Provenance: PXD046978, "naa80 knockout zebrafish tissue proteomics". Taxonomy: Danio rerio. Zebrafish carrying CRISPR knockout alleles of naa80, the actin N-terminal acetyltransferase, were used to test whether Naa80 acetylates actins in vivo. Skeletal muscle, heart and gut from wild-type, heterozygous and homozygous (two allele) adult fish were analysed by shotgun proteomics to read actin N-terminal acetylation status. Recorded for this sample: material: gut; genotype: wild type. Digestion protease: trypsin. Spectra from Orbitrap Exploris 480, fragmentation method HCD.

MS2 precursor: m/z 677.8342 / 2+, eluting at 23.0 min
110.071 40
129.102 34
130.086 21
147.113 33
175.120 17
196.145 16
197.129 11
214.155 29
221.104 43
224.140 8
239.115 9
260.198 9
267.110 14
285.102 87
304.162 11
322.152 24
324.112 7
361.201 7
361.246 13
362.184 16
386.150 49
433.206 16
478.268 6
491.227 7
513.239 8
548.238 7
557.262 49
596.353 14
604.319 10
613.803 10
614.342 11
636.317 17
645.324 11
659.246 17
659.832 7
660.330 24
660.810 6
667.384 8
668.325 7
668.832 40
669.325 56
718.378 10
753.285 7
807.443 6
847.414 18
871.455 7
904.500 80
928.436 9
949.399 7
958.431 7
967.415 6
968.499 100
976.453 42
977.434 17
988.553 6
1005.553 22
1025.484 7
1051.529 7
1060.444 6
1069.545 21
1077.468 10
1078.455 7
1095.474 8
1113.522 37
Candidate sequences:
#1 QIHEENQDTLK - 0.99
Elemental formula: C56H91N17O22
Mass error: +1.0 ppm
Cleavages seen: 9 of 10
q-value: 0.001
Protein match: Transmembrane protein 208 (tmem208, Q6NYP0)
Protein's organism: Danio rerio
Explained peaks:
mz,ion
110.07,Imm-H
129.10,y1-H2O
130.09,y1-NH3
147.11,y1
214.16,a2
224.14,b2-H2O
260.20,y2
361.20,b3-H2O
361.25,y3
362.18,b3-NH3
491.23,b4-NH3
548.24,b9++
557.26,y9++
604.32,y5
613.80,y10++
668.83,parent-H2O++
669.33,parent-NH3++
718.38,y6
847.41,y7
958.43,y8-H2O
976.45,y8
1077.47,b9-H2O
1078.46,b9-NH3
1095.47,b9
1113.52,y9